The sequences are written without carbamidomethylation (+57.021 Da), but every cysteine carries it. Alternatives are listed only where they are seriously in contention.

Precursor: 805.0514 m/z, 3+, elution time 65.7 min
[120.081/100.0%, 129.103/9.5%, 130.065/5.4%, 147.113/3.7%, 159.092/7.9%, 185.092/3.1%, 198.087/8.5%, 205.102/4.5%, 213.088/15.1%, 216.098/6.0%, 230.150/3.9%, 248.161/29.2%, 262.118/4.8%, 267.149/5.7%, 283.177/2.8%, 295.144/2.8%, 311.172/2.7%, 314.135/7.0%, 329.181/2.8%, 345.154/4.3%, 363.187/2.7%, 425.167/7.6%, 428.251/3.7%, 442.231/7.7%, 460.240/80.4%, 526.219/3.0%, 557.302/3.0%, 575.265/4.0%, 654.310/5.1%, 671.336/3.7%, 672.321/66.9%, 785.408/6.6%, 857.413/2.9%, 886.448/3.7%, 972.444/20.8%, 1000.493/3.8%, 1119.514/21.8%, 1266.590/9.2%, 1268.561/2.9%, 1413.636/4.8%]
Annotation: y1 +K (147.113), y2 +T (248.161), y3 +D (363.187), y4 +P (460.240), y5 +D (575.265), y6 +P (672.321), y7 +I (785.408), y8 +T (886.448), y9 +N (1000.493), b3 +KAE (329.181), b4 +V (428.251), b5 +E (557.302), b6 +N (671.336), b7 +W (857.413), b8 +D (972.444), b9 +F (1119.514), b10 +F (1266.590), b11 +F (1413.636), y1-H2O (129.103), y2-H2O (230.150), y4-H2O (442.231), b3-H2O (311.172), b6-NH3 (654.310), int. PD-CO (185.092), int. NT-H2O (198.087), int. PD (213.088), int. NT (216.098), int. FN (262.118), int. FF-CO (267.149), int. FF (295.144), int. PDT (314.135), int. PDPD (425.167), immonium F (120.081), immonium W (159.092)
Call: KAEVENWDFFFNTIPDPDTK [very high]
Mods: none; Molecular formula: C112H157N25O35; Calculated monoisotopic mass: 2412.1274 Da; Precursor mass error: +2.1 ppm; Bonds covered: 17 of 19; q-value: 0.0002; Protein: Pyruvate ferredoxin/flavodoxin oxidoreductase (TPE_0803, S6A867); Location: 778-797; Stretches of unproven order: K1-E3

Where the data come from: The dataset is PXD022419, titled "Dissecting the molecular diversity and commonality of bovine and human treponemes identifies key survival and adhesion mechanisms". Conditions of this sample: organism: Treponema pedis; material: cell pellet. Digestion enzyme: trypsin. Mass spectrometer used: Q Exactive.